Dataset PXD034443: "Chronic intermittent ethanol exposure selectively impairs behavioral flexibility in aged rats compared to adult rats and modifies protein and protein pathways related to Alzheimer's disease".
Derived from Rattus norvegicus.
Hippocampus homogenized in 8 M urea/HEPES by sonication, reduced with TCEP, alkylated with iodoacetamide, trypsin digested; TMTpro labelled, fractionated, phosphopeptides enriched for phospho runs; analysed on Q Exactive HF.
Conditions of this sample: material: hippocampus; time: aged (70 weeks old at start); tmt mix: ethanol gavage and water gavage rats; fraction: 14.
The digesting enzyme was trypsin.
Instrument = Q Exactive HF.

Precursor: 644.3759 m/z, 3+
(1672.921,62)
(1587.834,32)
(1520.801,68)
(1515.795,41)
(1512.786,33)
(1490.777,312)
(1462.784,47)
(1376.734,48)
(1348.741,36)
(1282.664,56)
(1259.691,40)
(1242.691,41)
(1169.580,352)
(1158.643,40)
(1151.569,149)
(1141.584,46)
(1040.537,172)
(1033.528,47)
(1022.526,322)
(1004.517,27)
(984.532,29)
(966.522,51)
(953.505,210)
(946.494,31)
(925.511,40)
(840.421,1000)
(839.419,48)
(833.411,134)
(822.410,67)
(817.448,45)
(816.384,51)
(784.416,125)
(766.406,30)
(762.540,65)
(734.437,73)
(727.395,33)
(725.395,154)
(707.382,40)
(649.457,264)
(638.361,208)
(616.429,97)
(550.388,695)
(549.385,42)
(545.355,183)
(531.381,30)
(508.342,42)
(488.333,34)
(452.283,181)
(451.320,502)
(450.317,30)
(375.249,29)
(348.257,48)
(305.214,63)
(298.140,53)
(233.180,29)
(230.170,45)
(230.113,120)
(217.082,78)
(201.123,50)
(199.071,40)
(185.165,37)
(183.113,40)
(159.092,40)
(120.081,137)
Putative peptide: (+304.21)-FWSDISELVVK(+304.21) [99%]
Mods: a TMTpro tag on the N-terminus and a TMTpro tag on K11
Molecular formula: C79[13C]14H145N15[15N]4O24
Share of listed intensity explained: 69%
Backbone bonds with an ion: 10 of 10
Protein: Tubulin tyrosine ligase like 7 (Ttll7, M0RBT9)
Protein positions: 291-301
Organism: Rattus norvegicus
Order taken from the database: none
Labelled peaks: 840.421 = b4 | 550.388 = y2 | 451.320 = y1 | 1169.580 = b7 | 1022.526 = b6-H2O | 649.457 = y3 | 953.505 = b5 | 638.361 = b2 | 452.283 = b1 | 1040.537 = b6 | 725.395 = b3 | 1151.569 = b7-H2O | 120.081 = immonium F | 217.082 = internal SE | 822.410 = b4-H2O | 762.540 = y4 | 305.214 = tag ion | 1282.664 = b8 | 201.123 = internal IS | 1462.784 = b10-H2O | 1141.584 = a7 | 199.071 = internal SE-H2O | 159.092 = immonium W | 183.113 = internal IS-H2O | 925.511 = a5 | 707.382 = b3-H2O